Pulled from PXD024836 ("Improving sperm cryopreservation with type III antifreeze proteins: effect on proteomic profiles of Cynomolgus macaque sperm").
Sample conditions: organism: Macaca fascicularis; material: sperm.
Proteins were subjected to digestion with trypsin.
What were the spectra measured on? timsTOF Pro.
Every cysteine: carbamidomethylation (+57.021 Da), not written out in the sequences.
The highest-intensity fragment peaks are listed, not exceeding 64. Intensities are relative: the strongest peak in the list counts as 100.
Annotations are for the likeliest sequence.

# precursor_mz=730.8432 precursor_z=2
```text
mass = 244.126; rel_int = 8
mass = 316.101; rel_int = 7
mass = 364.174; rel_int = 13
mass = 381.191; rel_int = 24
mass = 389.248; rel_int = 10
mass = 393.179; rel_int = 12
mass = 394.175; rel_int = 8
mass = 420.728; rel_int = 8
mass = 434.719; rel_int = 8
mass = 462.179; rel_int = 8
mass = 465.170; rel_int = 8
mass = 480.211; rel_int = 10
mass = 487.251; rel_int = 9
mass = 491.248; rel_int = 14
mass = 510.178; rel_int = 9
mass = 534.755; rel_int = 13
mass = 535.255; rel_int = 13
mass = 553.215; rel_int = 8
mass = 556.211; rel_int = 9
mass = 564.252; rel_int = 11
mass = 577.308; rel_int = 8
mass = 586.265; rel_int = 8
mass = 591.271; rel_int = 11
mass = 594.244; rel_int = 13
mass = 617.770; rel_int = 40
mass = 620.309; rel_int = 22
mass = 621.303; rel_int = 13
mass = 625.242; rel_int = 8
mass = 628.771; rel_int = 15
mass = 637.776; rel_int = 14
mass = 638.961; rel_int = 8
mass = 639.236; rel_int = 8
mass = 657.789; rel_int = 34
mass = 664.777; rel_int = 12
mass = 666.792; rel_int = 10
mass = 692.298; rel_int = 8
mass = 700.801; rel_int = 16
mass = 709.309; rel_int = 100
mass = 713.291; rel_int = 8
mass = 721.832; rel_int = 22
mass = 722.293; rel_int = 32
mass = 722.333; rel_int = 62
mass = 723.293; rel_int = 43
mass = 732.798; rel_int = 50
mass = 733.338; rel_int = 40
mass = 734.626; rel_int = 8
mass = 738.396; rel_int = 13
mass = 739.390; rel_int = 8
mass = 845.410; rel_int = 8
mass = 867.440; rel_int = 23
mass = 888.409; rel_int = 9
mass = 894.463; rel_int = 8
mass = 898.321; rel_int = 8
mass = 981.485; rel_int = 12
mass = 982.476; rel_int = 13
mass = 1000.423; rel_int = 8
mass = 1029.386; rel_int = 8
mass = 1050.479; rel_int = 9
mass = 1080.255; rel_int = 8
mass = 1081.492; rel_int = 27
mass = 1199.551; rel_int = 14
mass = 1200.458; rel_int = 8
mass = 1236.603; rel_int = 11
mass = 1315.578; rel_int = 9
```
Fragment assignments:
393.179  y3
480.211  y4
594.244  y5
723.293  y6
1236.603  y10
381.191  b3
738.396  b6
867.440  b7
981.485  b8
491.248  b8++
534.755  b9++
1199.551  b10
657.789  b11++
244.126  y2-H2O
364.174  b3-NH3
591.271  b10-H2O++
721.832  parent-H2O++
722.333  parent-NH3++
487.251  int PIFE
535.255  b9++ isotope
Top hit: SHRPIFENSMDK - 0.99
Precursor mass error: -10.9 ppm; Matched intensity: 36%; Residues the ladder does not order: S1-H2, P4-F6